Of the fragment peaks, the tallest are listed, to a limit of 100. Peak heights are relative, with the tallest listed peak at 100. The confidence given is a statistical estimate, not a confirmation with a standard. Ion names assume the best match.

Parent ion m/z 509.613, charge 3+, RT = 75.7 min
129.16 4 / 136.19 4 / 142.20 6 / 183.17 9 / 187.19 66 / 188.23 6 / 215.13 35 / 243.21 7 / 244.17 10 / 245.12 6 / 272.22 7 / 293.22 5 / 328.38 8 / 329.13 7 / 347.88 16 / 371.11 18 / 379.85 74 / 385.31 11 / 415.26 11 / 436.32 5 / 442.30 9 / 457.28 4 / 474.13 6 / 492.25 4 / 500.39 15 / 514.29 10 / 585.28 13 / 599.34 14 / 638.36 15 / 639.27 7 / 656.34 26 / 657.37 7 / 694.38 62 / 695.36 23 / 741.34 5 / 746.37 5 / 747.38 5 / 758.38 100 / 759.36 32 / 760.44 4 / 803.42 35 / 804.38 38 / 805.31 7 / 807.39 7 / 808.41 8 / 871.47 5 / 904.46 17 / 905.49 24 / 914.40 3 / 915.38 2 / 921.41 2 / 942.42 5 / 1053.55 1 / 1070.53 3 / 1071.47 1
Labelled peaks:
mz,ion
758.38,y7
379.85,y7++
187.19,a2
215.13,b2
759.36,y7 13C
656.34,b6
638.36,b6-H2O
585.28,b5
385.31,b7++
415.26,y4
514.29,y5
244.17,y2
657.37,b6 13C
871.47,y8
942.42,y9
741.34,y7-NH3
436.32,y8++
457.28,b4
129.16,y1-H2O
1070.53,y10
1071.47,y10 13C
Call: TIIEQALPM[+15.9949]VNGPK
ID confidence: 95%
PTMs: oxidation on M9
Calculated monoisotopic mass: 1525.8174 Da
Intensity explained: 53%
Backbone bonds with an ion: 8 of 13
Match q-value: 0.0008
Protein's organism: Danio rerio
Precursor neutral mass: 1525.817 Da
Order taken from the database: T1-I2, I3-E4, P8-M9, N11-G12, P13-K14

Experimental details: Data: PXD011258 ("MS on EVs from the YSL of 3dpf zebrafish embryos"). In terms of species, the sample is from Danio rerio. Proteins were digested with trypsin. Acquired on LTQ Orbitrap with HCD. Expect fragment mass errors of up to 0.5 m/z.